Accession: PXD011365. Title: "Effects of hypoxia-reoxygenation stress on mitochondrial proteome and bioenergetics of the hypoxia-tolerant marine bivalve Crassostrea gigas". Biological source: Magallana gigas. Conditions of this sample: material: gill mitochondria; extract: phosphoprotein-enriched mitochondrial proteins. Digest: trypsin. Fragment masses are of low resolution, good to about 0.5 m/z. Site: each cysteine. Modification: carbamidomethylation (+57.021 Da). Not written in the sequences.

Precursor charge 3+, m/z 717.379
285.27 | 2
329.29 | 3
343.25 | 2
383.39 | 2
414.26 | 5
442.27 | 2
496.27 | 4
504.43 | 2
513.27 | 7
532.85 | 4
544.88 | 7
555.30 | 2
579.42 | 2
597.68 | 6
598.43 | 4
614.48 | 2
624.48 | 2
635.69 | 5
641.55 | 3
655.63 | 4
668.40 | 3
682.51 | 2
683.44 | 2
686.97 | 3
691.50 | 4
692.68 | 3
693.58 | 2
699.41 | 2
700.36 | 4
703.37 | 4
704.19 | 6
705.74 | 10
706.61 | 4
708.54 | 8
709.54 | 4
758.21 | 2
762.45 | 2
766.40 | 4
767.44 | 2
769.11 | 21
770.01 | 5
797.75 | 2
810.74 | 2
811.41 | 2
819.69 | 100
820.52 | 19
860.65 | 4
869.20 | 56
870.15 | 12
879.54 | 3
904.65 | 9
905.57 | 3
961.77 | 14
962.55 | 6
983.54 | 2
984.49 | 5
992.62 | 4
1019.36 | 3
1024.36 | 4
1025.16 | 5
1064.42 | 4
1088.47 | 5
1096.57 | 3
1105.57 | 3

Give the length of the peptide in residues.
It has 19 residues.

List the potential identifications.
LDNAVTLNDVINNHIDTLR, firm, 99%

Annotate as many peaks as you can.
343.25 b3
414.26 b4
513.27 b5
769.11 y13^2
819.69 y14^2
869.20 y15^2
904.65 y16^2
961.77 y17^2

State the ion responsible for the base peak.
m/z 819.69 is identified as y14^2, representing the last 14 residues (TLNDVINNHIDTLR), charge 2+.